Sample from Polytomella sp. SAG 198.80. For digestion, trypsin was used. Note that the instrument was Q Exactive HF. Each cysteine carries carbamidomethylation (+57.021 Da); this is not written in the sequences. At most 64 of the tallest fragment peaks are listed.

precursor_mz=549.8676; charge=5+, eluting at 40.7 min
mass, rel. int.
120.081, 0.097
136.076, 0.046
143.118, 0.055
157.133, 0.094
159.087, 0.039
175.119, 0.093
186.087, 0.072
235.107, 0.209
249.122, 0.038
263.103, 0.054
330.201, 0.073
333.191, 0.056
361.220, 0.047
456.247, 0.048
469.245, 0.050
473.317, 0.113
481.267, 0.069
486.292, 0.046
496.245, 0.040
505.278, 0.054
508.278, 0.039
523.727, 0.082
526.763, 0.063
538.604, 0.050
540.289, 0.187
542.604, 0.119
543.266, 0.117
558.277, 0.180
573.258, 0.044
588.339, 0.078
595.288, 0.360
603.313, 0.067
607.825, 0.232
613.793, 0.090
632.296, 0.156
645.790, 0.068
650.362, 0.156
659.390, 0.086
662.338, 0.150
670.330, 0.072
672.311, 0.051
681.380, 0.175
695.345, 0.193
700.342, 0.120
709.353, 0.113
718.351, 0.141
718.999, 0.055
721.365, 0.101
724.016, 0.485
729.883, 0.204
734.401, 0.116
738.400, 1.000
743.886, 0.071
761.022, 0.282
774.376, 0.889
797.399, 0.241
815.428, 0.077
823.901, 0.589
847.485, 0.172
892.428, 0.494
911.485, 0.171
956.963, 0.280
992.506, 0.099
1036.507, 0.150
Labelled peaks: y1 at 175.12, y6 at 659.39, y6 2+ at 330.20, y8 2+ at 469.25, y9 2+ at 526.76, y10 2+ at 595.29, y13 2+ at 774.38, y14 2+ at 823.90, y15 2+ at 892.43, y16 2+ at 956.96, y19 3+ at 724.02, y12-NH3 2+ at 700.34, a2 at 157.13, imm. F at 120.08, imm. Y at 136.08
Potential peptides:
* ALDFESGIEHVMQVHDYDGASLRR (prob. 90%)
Mods: none
Formula: C118H181N35O39S
Monoisotopic mass: 2744.2977 Da
Explained intensity: 38%
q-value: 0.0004
Protein: CRAL-TRIO domain-containing protein (PPAR00522_LOCUS21386, A0A7S0VKZ0)
Protein positions: 164-187
Order not fixed by the main ion series: A1-E5, S6-I8, M12-V14, Y17-D18, G19-R23